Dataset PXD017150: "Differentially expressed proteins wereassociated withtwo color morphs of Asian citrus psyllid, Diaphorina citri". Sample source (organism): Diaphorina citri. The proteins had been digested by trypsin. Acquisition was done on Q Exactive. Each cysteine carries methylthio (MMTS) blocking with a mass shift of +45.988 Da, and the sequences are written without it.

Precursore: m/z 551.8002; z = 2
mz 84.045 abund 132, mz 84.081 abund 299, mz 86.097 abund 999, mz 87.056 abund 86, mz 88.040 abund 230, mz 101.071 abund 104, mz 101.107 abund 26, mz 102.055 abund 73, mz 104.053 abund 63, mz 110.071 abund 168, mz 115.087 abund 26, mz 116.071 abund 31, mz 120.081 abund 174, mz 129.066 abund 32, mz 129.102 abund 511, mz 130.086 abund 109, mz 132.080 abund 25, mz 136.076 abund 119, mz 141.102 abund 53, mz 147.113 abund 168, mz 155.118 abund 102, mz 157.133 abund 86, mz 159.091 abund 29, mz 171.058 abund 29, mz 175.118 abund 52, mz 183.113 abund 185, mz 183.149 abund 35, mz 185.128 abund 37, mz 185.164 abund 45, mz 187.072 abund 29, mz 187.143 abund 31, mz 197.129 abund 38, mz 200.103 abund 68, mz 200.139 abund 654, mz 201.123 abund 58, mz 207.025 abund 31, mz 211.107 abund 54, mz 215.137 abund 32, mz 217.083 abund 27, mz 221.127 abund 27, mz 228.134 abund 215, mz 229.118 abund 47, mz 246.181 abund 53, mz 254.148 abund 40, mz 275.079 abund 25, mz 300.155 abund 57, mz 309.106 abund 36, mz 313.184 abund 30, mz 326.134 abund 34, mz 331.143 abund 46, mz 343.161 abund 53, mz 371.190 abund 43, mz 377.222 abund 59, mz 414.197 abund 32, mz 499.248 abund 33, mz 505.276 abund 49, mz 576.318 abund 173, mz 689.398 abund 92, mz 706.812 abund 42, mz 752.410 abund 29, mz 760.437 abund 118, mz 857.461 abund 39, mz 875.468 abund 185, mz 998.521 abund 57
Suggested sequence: NLDAIAQMVK, 99%
Calculated mass: 1101.5852 Da | Precursor error: +0.6 ppm | Explained intensity: 76% | Bond coverage: 8 of 9 | Protein: E1 ubiquitin-activating enzyme (LOC103524993, A0A1S3DVB5) | Residues: 793-802 | Protein's organism: Diaphorina citri
Matched peaks: [(86.097, "imm(L/I)"), (200.139, "a_2+"), (129.102, "y_1-H2O+"), (84.081, "imm(K-NH3)"), (88.040, "imm(D)"), (228.134, "b_2+"), (875.468, "y_8+"), (576.318, "y_5+"), (147.113, "y_1+"), (84.045, "imm(Q-NH3)"), (760.437, "y_7+"), (130.086, "y_1-NH3+"), (101.071, "imm(Q)"), (689.398, "y_6+"), (157.133, "internal-AI-CO"), (87.056, "a_1+"), (200.103, "internal-AQ"), (104.053, "imm(M)"), (377.222, "y_3+"), (201.123, "internal-LD-CO"), (300.155, "internal-LDA"), (211.107, "b_2-NH3+"), (246.181, "y_2+"), (343.161, "b_3+"), (505.276, "y_4+"), (229.118, "internal-LD"), (331.143, "internal-AQM"), (371.190, "internal-DAIA"), (857.461, "y_8-H2O+"), (185.128, "internal-AI"), (326.134, "b_3-NH3+"), (414.197, "b_4+"), (313.184, "internal-IAQ"), (187.072, "internal-DA"), (101.107, "imm(K)")]